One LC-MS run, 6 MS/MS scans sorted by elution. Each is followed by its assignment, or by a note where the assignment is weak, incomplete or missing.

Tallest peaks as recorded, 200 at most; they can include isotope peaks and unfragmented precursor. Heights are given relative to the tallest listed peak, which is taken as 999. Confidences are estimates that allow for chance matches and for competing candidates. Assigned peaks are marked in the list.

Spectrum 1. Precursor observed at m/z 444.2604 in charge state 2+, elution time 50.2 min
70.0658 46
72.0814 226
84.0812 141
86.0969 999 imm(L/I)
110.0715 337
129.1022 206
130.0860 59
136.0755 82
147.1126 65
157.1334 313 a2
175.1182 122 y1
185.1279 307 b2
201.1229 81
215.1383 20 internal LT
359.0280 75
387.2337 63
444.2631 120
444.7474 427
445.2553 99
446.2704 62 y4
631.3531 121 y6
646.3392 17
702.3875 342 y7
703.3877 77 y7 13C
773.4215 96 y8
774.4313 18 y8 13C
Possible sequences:
1. LAAGQGLTR via the M+1 peak, probability 99%
Monoisotopic mass: 885.5032 Da | Protein: NAD-specific glutamate dehydrogenase (gdhB, Q88L55)

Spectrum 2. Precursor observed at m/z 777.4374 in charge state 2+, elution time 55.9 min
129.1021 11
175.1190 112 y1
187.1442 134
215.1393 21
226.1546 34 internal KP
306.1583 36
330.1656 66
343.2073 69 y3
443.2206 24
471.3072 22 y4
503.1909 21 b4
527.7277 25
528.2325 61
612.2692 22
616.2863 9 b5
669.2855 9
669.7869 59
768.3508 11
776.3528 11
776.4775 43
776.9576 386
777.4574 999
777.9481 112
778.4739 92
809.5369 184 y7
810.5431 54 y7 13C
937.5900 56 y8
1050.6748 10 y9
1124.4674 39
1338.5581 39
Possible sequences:
1. MNEQLQPLKKPAR via the M+1 peak, probability 95%
Monoisotopic mass: 1551.8555 Da | Protein: Transcriptional regulator, GntR family (PP_4283, Q88F16)

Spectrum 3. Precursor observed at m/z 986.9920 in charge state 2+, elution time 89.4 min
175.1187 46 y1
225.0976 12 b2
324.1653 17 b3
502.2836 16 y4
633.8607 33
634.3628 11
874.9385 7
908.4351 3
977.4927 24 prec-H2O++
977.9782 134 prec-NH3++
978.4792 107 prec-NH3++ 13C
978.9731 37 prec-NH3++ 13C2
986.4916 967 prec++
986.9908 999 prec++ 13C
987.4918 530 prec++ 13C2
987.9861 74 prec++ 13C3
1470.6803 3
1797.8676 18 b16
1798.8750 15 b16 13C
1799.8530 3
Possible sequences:
1. SHVFGWKAEEAVENGRR via the M+1 peak, probability 80%
2. another sequence or form, probability 20%

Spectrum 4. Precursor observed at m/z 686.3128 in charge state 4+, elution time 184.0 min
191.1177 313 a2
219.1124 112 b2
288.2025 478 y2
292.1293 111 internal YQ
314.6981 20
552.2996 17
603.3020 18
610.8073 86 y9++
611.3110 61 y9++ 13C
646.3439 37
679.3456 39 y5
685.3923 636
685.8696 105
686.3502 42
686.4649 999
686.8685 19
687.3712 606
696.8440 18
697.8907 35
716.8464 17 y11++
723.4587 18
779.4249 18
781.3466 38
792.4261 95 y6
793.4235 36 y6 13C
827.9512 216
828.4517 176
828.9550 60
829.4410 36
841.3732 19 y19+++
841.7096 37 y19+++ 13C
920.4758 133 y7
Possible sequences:
1. AFYQLC(+57.02)QHMEPDYHQLEFDLR via the M+2 peak, probability 90%
Monoisotopic mass: 2739.2210 Da | Protein: Metal-dependent hydrolase (ygjP, Q88D69)

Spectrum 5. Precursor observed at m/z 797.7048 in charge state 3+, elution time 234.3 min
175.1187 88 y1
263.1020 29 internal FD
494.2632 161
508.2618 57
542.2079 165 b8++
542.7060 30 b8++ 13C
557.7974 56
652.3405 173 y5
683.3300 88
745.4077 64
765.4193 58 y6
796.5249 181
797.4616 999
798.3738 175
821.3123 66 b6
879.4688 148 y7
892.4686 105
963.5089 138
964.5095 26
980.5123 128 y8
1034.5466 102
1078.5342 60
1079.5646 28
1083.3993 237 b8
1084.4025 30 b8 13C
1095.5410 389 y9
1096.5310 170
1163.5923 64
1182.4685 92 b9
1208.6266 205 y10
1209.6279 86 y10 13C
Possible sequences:
1. M(+15.99)KDDEWFDVIDTNLNSLYR via the M+1 peak, probability 98%
Monoisotopic mass: 2389.0896 Da | Protein: 3-oxoacyl-[acyl-carrier-protein] reductase (fabG, Q88LL6)

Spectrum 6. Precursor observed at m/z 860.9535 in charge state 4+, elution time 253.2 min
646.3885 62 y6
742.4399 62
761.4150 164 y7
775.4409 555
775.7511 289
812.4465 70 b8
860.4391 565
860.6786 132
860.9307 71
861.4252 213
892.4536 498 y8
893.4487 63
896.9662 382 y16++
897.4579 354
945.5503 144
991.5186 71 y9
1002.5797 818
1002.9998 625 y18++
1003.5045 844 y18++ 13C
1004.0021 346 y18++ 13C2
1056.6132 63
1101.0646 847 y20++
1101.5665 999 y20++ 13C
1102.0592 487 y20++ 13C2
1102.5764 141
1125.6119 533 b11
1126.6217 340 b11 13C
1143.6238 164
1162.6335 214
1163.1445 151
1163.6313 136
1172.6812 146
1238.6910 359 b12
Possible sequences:
1. KVISTPADIEALPVPDPQKDLGYVMDAVSTIR via the M+2 peak, probability 90%
Monoisotopic mass: 3437.8116 Da | Protein: Uroporphyrinogen decarboxylase (hemE, Q88CV6)

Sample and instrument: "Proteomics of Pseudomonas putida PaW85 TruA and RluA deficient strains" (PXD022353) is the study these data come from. Source organism: Pseudomonas putida KT2440. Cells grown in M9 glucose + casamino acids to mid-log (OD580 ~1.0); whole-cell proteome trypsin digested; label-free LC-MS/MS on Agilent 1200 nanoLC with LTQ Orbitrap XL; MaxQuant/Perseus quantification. The sample: strain: PaW85 (KT2440 isogenic); material: whole cells; genotype: wild type; medium: M9 glucose + casamino acids; time: mid-log phase. The proteins had been digested by trypsin. The data come from LTQ Orbitrap XL.